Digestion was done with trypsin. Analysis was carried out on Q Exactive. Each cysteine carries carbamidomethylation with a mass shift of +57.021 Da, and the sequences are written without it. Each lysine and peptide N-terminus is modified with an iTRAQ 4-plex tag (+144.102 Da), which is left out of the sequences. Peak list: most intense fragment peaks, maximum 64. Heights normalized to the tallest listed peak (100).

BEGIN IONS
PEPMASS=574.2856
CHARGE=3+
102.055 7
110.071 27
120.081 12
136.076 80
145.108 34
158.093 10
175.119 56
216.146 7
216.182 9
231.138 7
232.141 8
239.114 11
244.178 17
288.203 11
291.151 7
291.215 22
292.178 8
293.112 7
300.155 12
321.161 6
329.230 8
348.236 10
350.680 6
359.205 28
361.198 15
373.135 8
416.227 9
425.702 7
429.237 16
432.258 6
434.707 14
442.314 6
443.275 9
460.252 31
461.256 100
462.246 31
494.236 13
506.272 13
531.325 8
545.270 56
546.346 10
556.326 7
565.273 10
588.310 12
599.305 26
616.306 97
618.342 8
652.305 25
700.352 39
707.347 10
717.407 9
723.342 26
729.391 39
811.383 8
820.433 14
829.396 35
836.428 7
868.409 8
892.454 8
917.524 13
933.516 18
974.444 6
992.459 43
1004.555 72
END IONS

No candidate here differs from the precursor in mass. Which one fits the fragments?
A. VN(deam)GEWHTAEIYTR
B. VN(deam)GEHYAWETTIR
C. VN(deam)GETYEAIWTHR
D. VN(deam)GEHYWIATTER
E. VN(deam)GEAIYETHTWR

Option E. In terms of matched b and y ions, the counts are 8 for A, 6 for B, 7 for C, 5 for D and 16 for E.

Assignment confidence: very strong
Fragment matches: [(102.055, "imm. E"), (110.071, "imm. H"), (136.076, "imm. Y"), (145.108, "tag ion"), (158.093, "y1-NH3"), (175.119, "y1"), (216.182, "a1"), (239.114, "int. TH"), (244.178, "b1"), (291.151, "y4-H2O^2+"), (293.112, "int. YE"), (300.155, "y4^2+"), (350.680, "y5^2+"), (359.205, "b2"), (361.198, "y2"), (373.135, "int. N(deam)GEA"), (416.227, "b3"), (462.246, "y3"), (545.270, "b4"), (588.310, "a5"), (599.305, "y4"), (616.306, "b5"), (700.352, "y5"), (729.391, "b6"), (811.383, "y6-H2O"), (829.396, "y6"), (892.454, "b7"), (974.444, "y7-H2O"), (992.459, "y7")]